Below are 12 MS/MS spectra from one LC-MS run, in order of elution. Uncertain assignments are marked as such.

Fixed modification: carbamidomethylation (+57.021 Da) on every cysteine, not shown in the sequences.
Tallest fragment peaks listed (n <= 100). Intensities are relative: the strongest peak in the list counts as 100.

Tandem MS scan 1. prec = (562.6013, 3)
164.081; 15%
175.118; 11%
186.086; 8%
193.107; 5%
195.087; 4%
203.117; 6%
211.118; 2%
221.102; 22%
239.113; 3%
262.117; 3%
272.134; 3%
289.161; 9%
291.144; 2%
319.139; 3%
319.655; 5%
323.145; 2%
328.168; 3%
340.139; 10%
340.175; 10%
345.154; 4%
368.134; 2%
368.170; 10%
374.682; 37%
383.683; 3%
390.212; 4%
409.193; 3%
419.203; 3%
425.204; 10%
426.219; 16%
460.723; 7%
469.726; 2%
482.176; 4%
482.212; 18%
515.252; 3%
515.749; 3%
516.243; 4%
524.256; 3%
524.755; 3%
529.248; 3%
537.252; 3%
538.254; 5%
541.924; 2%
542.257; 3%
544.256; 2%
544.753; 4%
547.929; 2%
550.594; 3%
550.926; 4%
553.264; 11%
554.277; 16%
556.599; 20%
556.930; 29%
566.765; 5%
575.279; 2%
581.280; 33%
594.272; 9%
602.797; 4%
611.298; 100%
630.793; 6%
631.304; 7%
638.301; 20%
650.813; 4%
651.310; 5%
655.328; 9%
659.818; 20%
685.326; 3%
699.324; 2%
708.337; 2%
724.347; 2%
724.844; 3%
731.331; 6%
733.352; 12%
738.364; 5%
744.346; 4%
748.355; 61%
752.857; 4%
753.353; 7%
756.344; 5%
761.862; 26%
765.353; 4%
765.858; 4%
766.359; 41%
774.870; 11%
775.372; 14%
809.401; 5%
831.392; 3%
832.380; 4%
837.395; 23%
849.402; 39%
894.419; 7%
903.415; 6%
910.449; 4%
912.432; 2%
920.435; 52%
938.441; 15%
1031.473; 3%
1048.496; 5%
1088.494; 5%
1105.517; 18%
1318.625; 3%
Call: [Delta:H(2)C(2)]-HGFGGVGQATHGQHNR
Confidence: low
Neutral mass: 1684.782 Da
Peak annotations:
* 164.08 = b1
* 175.12 = y1
* 186.09 = int. GQ
* 193.11 = a2
* 195.09 = int. HG
* 211.12 = int. TH-28
* 221.10 = b2
* 239.11 = int. TH
* 262.12 = int. GFG
* 272.13 = y2-17
* 289.16 = y2
* 291.14 = b6^2
* 319.14 = int. GFGG
* 319.66 = b7^2
* 323.15 = int. HGQ
* 340.18 = a3
* 368.17 = b3
* 374.68 = y6^2
* 383.68 = b8^2
* 409.19 = y3-17
* 419.20 = b9^2
* 425.20 = y7^2
* 426.22 = y3
* 460.72 = y8^2
* 469.73 = b10^2
* 482.21 = b5
* 515.75 = y9-18^2
* 516.24 = y9-17^2
* 524.76 = y9^2
* 529.25 = b11-18^2
* 537.25 = y4-17
* 538.25 = b11^2
* 544.26 = y10-18^2
* 544.75 = y10-17^2
* 553.26 = y10^2
* 554.28 = y4
* 556.60 = parent-18^3
* 556.93 = parent-17^3
* 566.77 = b12^2
* 581.28 = b6
* 594.27 = y5-17
* 602.80 = y11^2
* 611.30 = y5
* 630.79 = b13^2
* 631.30 = y12^2
* 638.30 = b7
* 650.81 = y13-18^2
* 651.31 = y13-17^2
* 659.82 = y13^2
* 699.32 = b14^2
* 724.35 = y14-18^2
* 724.84 = y14-17^2
* 731.33 = y6-17
* 733.35 = y14^2
* 738.36 = a8
* 748.36 = y6
* 752.86 = y15-18^2
* 753.35 = y15-17^2
* 756.34 = b15^2
* 761.86 = y15^2
* 766.36 = b8
* 809.40 = a9
* 831.39 = y7-18
* 832.38 = y7-17
* 837.40 = b9
* 849.40 = y7
* 903.42 = y8-17
* 910.45 = a10
* 920.44 = y8
* 938.44 = b10
* 1031.47 = y9-17
* 1048.50 = y9
* 1088.49 = y10-17
* 1105.52 = y10
* 1318.63 = y13

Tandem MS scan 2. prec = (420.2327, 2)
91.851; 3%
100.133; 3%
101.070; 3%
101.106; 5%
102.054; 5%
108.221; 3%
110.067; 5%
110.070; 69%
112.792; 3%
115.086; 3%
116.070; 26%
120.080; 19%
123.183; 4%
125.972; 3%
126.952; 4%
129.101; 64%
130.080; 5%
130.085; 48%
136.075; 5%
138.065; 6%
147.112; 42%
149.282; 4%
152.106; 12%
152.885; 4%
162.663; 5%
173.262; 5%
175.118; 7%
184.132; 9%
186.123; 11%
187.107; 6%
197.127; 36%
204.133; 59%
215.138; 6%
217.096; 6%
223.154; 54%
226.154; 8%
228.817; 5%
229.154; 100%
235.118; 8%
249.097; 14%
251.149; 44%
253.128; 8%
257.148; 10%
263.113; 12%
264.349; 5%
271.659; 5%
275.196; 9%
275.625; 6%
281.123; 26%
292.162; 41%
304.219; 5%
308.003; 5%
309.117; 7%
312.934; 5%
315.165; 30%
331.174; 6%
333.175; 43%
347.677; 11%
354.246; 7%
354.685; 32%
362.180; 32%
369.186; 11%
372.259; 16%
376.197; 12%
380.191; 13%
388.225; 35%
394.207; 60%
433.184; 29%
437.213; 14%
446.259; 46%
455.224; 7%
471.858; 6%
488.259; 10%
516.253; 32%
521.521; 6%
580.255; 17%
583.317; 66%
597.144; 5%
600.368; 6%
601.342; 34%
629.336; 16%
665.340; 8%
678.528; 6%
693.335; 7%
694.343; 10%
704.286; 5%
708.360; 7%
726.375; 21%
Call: LE[Methyl]HIEGK
Confidence: fairly high
Modifications: methylation on E2 | Precursor mass error: -4.8 ppm | Neutral mass: 838.451 Da
Peak annotations:
* 101.11 = imm(K)
* 102.05 = imm(E)
* 110.07 = imm(H)
* 129.10 = y1-18
* 130.09 = y1-17
* 147.11 = y1
* 186.12 = y2-18
* 187.11 = y2-17
* 204.13 = y2
* 223.15 = int. HI-28
* 229.15 = a2
* 251.15 = int. HI
* 253.13 = int. E[Methyl]H-28
* 257.15 = b2
* 263.11 = int. E[Methyl]H-18
* 281.12 = int. E[Methyl]H
* 292.16 = y5^2
* 315.17 = y3-18
* 333.18 = y3
* 354.69 = y6-18^2
* 362.18 = int. HIE-18
* 376.20 = b3-18
* 380.19 = int. HIE
* 394.21 = b3
* 437.21 = int. HIEG
* 446.26 = y4
* 583.32 = y5
* 708.36 = y6-18
* 726.38 = y6

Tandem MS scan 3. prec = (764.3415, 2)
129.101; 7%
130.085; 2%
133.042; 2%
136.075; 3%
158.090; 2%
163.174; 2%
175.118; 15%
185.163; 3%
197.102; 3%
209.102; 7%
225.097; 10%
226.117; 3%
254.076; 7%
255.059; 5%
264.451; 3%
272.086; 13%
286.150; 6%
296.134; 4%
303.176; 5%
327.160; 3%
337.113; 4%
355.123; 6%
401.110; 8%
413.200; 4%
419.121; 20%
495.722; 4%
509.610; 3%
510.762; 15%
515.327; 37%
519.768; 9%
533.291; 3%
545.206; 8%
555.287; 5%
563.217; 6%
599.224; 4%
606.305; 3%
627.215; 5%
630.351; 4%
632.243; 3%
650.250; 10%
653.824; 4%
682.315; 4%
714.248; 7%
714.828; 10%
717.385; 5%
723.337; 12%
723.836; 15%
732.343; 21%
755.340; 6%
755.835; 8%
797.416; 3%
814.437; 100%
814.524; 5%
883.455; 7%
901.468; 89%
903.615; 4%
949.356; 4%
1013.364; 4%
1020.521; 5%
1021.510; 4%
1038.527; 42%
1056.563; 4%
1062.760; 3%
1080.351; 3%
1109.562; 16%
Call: [Acetyl]-DNM[Oxidation]AHSPSDLVQR
Confidence: medium
Neutral mass: 1526.668 Da
Peak annotations:
* 158.09 = y1-17
* 175.12 = y1
* 197.10 = int. HS-28
* 209.10 = int. AH
* 225.10 = int. HS
* 254.08 = b2-18
* 255.06 = b2-17
* 272.09 = b2
* 286.15 = y2-17
* 296.13 = int. AHS
* 303.18 = y2
* 355.12 = b3-64
* 401.11 = b3-18
* 413.20 = int. PSDL
* 419.12 = b3
* 510.76 = y9-18^2
* 515.33 = y4
* 519.77 = y9^2
* 555.29 = y10^2
* 563.22 = b5-64
* 599.22 = a5
* 627.22 = b5
* 630.35 = y5
* 650.25 = b6-64
* 714.25 = b6
* 717.39 = y6
* 732.34 = parent-64^2
* 755.34 = parent-18^2
* 755.84 = parent-17^2
* 797.42 = y7-17
* 814.44 = y7
* 883.46 = y8-18
* 901.47 = y8
* 949.36 = b9-64
* 1013.36 = b9
* 1020.52 = y9-18
* 1021.51 = y9-17
* 1038.53 = y9
* 1109.56 = y10

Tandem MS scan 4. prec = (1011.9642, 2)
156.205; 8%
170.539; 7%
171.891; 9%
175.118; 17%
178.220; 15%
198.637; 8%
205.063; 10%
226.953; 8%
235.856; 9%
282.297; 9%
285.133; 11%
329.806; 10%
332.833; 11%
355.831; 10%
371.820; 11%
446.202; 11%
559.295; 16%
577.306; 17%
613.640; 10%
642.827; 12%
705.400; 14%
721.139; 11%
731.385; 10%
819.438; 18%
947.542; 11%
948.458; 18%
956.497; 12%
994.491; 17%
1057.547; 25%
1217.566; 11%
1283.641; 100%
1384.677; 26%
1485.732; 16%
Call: GM[Oxidation]EGFTTPETHNKW[Oxidation]SLR
Confidence: medium
Neutral mass: 2021.914 Da
Peak annotations:
* 175.12 = y1
* 205.06 = b2
* 559.30 = y4-18
* 577.31 = y4
* 705.40 = y5
* 819.44 = y6
* 956.50 = y7
* 1057.55 = y8
* 1283.64 = y10
* 1384.68 = y11
* 1485.73 = y12

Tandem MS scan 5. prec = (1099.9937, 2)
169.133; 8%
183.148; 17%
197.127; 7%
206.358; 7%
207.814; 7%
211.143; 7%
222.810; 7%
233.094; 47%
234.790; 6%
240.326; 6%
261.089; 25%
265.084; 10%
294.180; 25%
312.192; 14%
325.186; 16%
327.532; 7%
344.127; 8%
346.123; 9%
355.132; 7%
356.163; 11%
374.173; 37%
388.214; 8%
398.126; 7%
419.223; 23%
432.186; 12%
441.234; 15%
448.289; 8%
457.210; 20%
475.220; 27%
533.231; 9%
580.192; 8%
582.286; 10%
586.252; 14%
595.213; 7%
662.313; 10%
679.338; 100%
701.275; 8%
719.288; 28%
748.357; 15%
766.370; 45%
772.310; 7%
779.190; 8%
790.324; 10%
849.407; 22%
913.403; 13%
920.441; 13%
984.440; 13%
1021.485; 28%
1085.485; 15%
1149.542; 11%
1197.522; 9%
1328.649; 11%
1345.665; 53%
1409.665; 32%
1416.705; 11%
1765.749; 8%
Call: M[Dioxidation]PITEDAPVQTAM[Oxidation]SPYGNTK
Confidence: fairly high
Modifications: dioxidation on M1 and oxidation on M13 | Precursor mass error: -6.5 ppm | Neutral mass: 2197.973 Da
Peak annotations:
* 169.13 = int. PV-28
* 183.15 = int. PI-28
* 197.13 = int. PV
* 211.14 = int. PI
* 233.09 = a2
* 261.09 = b2
* 294.18 = int. PIT-18
* 312.19 = int. PIT
* 325.19 = int. PVQ
* 346.12 = int. TED
* 356.16 = b3-18
* 374.17 = b3
* 419.22 = y4
* 432.19 = int. PYGN
* 441.23 = int. PITE
* 457.21 = b4-18
* 475.22 = b4
* 533.23 = int. PYGNT
* 582.29 = y5
* 586.25 = b5-18
* 662.31 = y6-17
* 679.34 = y6
* 701.28 = b6-18
* 719.29 = b6
* 748.36 = y7-18
* 766.37 = y7
* 772.31 = b7-18
* 790.32 = b7
* 849.41 = y8-64
* 913.40 = y8
* 920.44 = y9-64
* 984.44 = y9
* 1021.49 = y10-64
* 1085.49 = y10
* 1149.54 = y11-64
* 1345.67 = y13-64
* 1409.67 = y13
* 1416.71 = y14-64

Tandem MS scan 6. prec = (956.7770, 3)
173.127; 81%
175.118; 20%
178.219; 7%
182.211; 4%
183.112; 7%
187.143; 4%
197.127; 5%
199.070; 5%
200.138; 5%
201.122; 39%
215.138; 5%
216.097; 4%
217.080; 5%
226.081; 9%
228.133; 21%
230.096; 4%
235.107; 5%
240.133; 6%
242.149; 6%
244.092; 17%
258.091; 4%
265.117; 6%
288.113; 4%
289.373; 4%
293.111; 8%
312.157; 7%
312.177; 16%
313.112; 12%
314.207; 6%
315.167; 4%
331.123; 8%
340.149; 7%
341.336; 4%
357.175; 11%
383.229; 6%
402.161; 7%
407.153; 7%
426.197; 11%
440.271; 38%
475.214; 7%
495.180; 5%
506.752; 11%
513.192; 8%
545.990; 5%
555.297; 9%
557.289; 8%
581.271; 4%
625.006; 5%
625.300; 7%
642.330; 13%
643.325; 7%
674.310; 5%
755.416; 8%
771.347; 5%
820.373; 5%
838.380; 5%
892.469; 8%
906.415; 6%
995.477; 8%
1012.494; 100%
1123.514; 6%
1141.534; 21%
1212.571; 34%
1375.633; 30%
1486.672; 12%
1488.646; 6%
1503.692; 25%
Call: SILNEYEANDTIQYAEPCLSDKHR picked at isotope +2
Confidence: high
Modifications: only the fixed ones | Neutral mass: 2867.309 Da (M+2 peak)
Peak annotations:
* 173.13 = a2
* 175.12 = y1
* 183.11 = b2-18
* 187.14 = int. TI-28
* 197.13 = int. TI-18
* 199.07 = int. DT-18
* 200.14 = int. LN-28
* 201.12 = b2
* 215.14 = int. TI
* 216.10 = int. NE-28
* 217.08 = int. DT
* 226.08 = int. NE-18
* 228.13 = int. LN
* 230.10 = int. PC-28
* 235.11 = int. YA
* 242.15 = int. IQ
* 244.09 = int. NE
* 258.09 = int. PC
* 265.12 = int. EY-28
* 293.11 = int. EY
* 312.18 = y2
* 313.11 = int. NDT-18
* 314.21 = b3
* 331.12 = int. NDT
* 357.18 = int. LNE
* 402.16 = int. ANDT
* 407.15 = int. NEY
* 440.27 = y3
* 506.75 = y8^2
* 555.30 = y4
* 557.29 = b5
* 625.30 = y5-17
* 642.33 = y5
* 755.42 = y6
* 995.48 = y8-17
* 1012.49 = y8
* 1141.53 = y9
* 1212.57 = y10
* 1375.63 = y11
* 1486.67 = y12-17
* 1503.69 = y12

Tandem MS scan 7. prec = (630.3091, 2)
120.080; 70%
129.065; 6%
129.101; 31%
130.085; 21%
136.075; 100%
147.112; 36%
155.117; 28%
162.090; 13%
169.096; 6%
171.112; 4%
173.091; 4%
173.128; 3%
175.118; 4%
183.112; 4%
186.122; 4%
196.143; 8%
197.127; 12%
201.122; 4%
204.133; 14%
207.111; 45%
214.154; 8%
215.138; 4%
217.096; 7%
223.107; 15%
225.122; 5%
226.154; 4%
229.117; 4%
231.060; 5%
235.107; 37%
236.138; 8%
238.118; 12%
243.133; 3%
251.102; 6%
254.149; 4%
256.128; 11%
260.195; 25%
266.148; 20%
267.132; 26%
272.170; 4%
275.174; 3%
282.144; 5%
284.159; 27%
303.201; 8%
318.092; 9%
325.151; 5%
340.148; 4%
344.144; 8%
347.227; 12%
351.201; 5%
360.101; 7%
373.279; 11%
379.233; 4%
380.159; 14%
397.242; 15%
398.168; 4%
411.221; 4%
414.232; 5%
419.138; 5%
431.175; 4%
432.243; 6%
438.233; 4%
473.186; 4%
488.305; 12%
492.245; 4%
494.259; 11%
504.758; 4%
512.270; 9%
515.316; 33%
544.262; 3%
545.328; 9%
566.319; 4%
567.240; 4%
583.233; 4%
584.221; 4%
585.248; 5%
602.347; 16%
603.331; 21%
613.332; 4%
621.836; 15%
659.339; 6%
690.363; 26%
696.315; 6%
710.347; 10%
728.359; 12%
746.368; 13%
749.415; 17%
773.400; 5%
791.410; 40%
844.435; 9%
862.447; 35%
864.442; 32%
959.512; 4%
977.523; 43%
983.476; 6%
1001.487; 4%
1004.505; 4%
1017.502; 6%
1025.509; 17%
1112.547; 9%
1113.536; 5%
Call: FSYATSN[Deamidated]DILK
Confidence: high
Modifications: deamidation on N7 | Precursor mass error: -3.6 ppm | Neutral mass: 1258.604 Da
Peak annotations:
* 120.08 = imm(F)
* 129.10 = y1-18
* 130.09 = y1-17
* 136.08 = imm(Y)
* 147.11 = y1
* 173.09 = int. AT
* 201.12 = int. DI-28
* 207.11 = a2
* 217.10 = b2-18
* 223.11 = int. SY-28
* 229.12 = int. DI
* 231.06 = int. N[Deamidated]D
* 235.11 = b2
* 251.10 = int. SY
* 260.20 = y2
* 318.09 = int. SN[Deamidated]D
* 344.14 = int. N[Deamidated]DI
* 373.28 = y3
* 380.16 = b3-18
* 398.17 = b3
* 419.14 = int. TSN[Deamidated]D
* 431.18 = int. SN[Deamidated]DI
* 488.31 = y4
* 603.33 = y5
* 690.36 = y6
* 773.40 = y7-18
* 791.41 = y7
* 844.44 = y8-18
* 862.45 = y8
* 1025.51 = y9
* 1112.55 = y10

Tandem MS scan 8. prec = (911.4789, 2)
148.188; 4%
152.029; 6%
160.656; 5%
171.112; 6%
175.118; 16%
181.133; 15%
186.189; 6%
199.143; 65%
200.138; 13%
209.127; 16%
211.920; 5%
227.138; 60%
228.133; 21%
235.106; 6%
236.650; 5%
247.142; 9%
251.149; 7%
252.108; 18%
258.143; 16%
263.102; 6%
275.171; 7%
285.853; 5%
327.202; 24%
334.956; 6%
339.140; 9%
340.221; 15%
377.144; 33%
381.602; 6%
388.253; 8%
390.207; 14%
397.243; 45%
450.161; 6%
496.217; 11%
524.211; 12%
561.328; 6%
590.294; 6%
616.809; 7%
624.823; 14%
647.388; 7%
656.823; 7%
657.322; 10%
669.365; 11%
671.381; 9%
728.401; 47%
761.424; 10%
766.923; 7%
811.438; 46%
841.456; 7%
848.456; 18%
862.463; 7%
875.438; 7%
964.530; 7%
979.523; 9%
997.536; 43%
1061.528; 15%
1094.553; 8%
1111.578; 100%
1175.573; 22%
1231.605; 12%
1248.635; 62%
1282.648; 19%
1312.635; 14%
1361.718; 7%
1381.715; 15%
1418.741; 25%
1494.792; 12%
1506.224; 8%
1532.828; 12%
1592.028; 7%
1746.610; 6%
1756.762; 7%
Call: [Acetyl]-AIIGIHNSVM[Oxidation]GPALGGTR
Confidence: fairly high
Modifications: acetylation on the N-terminus and oxidation on M10 | Precursor mass error: -7.4 ppm | Neutral mass: 1820.943 Da
Peak annotations:
* 171.11 = int. IG
* 175.12 = y1
* 199.14 = a2
* 209.13 = b2-18
* 227.14 = b2
* 228.13 = int. LGG
* 251.15 = int. IH
* 252.11 = int. HN
* 339.14 = int. HNS
* 340.22 = b3
* 390.21 = y4
* 397.24 = b4
* 624.82 = b12^2
* 647.39 = b6
* 656.82 = y13^2
* 657.32 = y13^2+i
* 671.38 = y7
* 728.40 = y8
* 761.42 = b7
* 811.44 = y9-64
* 848.46 = b8
* 875.44 = y9
* 997.54 = y11-64
* 1061.53 = y11
* 1094.55 = b10
* 1111.58 = y12-64
* 1175.57 = y12
* 1231.61 = b12-17
* 1248.64 = b12
* 1312.64 = y13
* 1361.72 = y14-64
* 1418.74 = y15-64

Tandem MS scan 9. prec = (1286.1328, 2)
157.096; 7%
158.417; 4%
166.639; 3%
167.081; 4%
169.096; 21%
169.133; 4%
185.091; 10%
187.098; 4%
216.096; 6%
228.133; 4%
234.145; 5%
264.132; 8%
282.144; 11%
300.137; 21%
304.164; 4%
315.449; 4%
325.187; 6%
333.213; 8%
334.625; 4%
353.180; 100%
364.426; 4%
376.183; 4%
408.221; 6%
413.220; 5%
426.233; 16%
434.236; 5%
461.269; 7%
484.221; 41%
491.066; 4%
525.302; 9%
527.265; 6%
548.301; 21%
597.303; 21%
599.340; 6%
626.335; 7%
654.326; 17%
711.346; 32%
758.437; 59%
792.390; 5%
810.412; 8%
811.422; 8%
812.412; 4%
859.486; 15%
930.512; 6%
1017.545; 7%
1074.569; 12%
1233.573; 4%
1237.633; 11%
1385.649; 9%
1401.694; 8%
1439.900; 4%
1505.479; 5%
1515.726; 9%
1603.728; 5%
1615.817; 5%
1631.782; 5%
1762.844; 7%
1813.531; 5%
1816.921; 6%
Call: [Delta:H(2)C(2)]-ASPAMLGGVFVDYYGSATPLSQVSK
Confidence: fairly high
Modifications: an acetaldehyde adduct on the N-terminus | Precursor mass error: -8.4 ppm | Neutral mass: 2570.251 Da
Peak annotations:
* 157.10 = a2
* 167.08 = b2-18
* 169.10 = int. PA
* 185.09 = b2
* 216.10 = int. SQ
* 228.13 = int. QV
* 234.15 = y2
* 264.13 = b3-18
* 282.14 = b3
* 300.14 = int. PAM
* 304.16 = int. GVF
* 325.19 = a4
* 333.21 = y3
* 353.18 = b4
* 413.22 = int. PAML
* 426.23 = int. PLSQ
* 461.27 = y4
* 484.22 = b5
* 525.30 = int. PLSQV
* 527.27 = int. PAMLGG
* 548.30 = y5
* 597.30 = b6
* 654.33 = b7
* 711.35 = b8
* 758.44 = y7
* 810.41 = b9
* 811.42 = b9+i
* 859.49 = y8
* 930.51 = y9
* 1017.55 = y10
* 1074.57 = y11
* 1237.63 = y12
* 1515.73 = y14

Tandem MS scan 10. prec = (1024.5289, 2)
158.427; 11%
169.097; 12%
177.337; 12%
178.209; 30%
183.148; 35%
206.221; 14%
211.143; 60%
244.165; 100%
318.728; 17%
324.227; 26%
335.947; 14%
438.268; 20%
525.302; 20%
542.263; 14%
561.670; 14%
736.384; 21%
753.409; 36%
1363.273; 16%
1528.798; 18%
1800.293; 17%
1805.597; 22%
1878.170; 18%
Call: [Delta:H(2)C(2)]-IALNSIDVLYDSM[Oxidation]EVVPK
Confidence: low
Neutral mass: 2047.043 Da
Peak annotations:
* 183.15 = a2
* 211.14 = b2
* 244.17 = y2
* 324.23 = b3
* 438.27 = b4
* 525.30 = b5
* 736.38 = b7-17
* 753.41 = b7

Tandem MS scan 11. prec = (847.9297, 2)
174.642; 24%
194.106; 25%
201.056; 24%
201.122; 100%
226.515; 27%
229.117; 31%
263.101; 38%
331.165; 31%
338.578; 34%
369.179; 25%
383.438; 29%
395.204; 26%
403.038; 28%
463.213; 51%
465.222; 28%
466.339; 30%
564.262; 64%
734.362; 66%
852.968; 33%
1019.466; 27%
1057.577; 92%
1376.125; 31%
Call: DLFDFPIIGLTGSN[Deamidated]GK
Confidence: medium
Neutral mass: 1693.845 Da
Peak annotations:
* 201.12 = a2
* 229.12 = b2
* 263.10 = int. FD
* 463.21 = y5
* 564.26 = y6
* 734.36 = y8
* 1057.58 = y11

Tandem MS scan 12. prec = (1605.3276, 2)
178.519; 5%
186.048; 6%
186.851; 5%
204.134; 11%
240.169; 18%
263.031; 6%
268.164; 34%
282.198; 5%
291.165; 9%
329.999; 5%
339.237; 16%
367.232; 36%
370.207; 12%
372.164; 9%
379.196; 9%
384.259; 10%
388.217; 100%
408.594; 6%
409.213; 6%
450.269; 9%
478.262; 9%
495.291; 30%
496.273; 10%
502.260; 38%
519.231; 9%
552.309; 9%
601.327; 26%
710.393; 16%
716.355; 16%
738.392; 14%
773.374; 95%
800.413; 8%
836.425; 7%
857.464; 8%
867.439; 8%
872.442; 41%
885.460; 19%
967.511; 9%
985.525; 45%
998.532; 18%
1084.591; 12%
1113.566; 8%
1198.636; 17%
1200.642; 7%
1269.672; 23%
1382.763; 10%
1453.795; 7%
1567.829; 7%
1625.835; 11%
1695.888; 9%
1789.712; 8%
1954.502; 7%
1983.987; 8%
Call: EVPGIVQGWFLGTEAGNALANVLVGDVNPSGK picked at isotope +1
Confidence: high
Modifications: none | Neutral mass: 3208.641 Da (M+1 peak)
Peak annotations:
* 204.13 = y2
* 268.16 = int. PGI
* 291.17 = y3
* 367.23 = int. VPGI
* 370.21 = y4-18
* 372.16 = int. QGW
* 388.22 = y4
* 478.26 = b5-18
* 495.29 = int. PGIVQ
* 496.27 = b5
* 502.26 = y5
* 519.23 = int. QGWF
* 552.31 = int. PGIVQG
* 601.33 = y6
* 716.36 = y7
* 773.37 = y8
* 872.44 = y9
* 967.51 = y10-18
* 985.53 = y10
* 1084.59 = y11
* 1113.57 = b10
* 1198.64 = y12
* 1269.67 = y13
* 1382.76 = y14
* 1453.80 = y15
* 1567.83 = y16
* 1695.89 = y18

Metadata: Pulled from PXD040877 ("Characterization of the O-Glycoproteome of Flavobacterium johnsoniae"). Species: Flavobacterium johnsoniae UW101. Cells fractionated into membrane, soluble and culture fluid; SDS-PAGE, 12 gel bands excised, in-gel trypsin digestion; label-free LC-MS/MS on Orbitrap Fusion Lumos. Recorded for this sample: strain: UW101; material: soluble fraction; extract: SDS-PAGE gel bands, trypsin digest. The proteins underwent trypsin digestion. For these measurements the instrument was Orbitrap Fusion Lumos.